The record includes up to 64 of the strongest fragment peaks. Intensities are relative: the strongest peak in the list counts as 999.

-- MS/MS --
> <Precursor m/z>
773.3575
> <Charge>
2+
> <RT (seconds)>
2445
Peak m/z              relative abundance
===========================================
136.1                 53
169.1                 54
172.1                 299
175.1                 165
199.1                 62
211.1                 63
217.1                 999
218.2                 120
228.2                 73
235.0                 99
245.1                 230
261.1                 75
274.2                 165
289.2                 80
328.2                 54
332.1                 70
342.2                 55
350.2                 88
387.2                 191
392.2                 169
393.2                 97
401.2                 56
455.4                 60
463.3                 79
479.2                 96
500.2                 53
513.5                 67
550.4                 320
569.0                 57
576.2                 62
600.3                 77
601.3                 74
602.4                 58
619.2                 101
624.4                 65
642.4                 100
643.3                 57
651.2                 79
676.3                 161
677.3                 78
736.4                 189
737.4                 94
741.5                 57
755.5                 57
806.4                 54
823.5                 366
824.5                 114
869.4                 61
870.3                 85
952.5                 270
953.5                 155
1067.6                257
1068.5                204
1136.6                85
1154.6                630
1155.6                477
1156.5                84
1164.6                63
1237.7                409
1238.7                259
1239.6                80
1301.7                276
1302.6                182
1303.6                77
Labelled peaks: 175.1 [y1 +R] | 274.2 [y2 +V] | 387.2 [y3 +I] | 550.4 [y4 +Y] | 736.4 [y5 +W] | 823.5 [y6 +S] | 952.5 [y7 +E] | 1067.6 [y8 +D] | 1154.6 [y9 +S] | 1301.7 [y10 +M[Oxidation]] | 245.1 [b2 +MI] | 392.2 [b3 +M[Oxidation]] | 479.2 [b4 +S] | 806.4 [y6-NH3] | 1136.6 [y9-H2O] | 642.4 [y10-H2O++] | 576.2 [b5-H2O] | 217.1 [a2] | 136.1 [imm. Y] | 737.4 [y5 isotope] | 824.5 [y6 isotope] | 953.5 [y7 isotope] | 1068.5 [y8 isotope] | 1155.6 [y9 isotope] | 1302.6 [y10 isotope]
Leading candidate: MIM[Oxidation]SDESWYIVR
Confidence in the match: fairly confident
Elemental formula: C68H104N16O21S2
Share of listed intensity explained: 62%
Source protein: Transcription termination/antitermination protein NusG (nusG, B8I5B4)
Location: 71-82
Protein's organism: Ruminiclostridium cellulolyticum
Neutral mass: 1544.700 Da

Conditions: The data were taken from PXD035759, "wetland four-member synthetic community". The sample: organism: Ruminiclostridium cellulolyticum + Desulfovibrio vulgaris + Methanospirillum hungatei + Methanosaeta concilii; strain: H10 + Hildenborough + JF-1 + GP6; material: cells (quad-culture cell pellet); medium: modified VM medium with 10 g/L cellulose. Protein digestion was performed with trypsin. The mass spectrometer used was LTQ Orbitrap Elite, with HCD as the fragmentation method. Fragments were measured at unit resolution, so match them within 0.5 m/z.